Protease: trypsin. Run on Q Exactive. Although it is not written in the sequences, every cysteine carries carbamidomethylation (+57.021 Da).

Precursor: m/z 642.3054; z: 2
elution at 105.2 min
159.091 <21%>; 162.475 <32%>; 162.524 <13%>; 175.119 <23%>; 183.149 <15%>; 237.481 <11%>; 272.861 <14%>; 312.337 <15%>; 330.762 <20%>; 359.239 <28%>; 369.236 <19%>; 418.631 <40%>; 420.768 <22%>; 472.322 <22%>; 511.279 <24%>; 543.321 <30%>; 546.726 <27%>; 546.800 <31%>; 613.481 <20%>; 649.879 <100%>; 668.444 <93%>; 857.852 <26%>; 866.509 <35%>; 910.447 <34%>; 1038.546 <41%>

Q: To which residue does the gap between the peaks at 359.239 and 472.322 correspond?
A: Gap 113.083: leucine or isoleucine (L/I), residue mass 113.084.

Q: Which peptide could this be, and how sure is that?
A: FGDES[Phospho]PVLALR (confidence 99%)

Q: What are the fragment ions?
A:
175.119	y_1+
359.239	y_3+
369.236	y_7-H3PO4++
472.322	y_4+
668.444	y_6+
866.509	y_8-H3PO4+
1038.546	y_10-H3PO4+

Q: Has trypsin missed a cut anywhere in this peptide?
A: There are none.

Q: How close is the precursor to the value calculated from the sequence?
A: By calculation the m/z is 642.3052, which means an error of +0.3 ppm.

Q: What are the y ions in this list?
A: y1, y3, y4 and y6.

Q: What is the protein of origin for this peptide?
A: LOW QUALITY PROTEIN: BTB/POZ domain-containing protein 7-like (LOC113062902, A0A6P6LZ22, Carassius auratus), residues 733 to 743 (not unique: other genes encoding it, 1).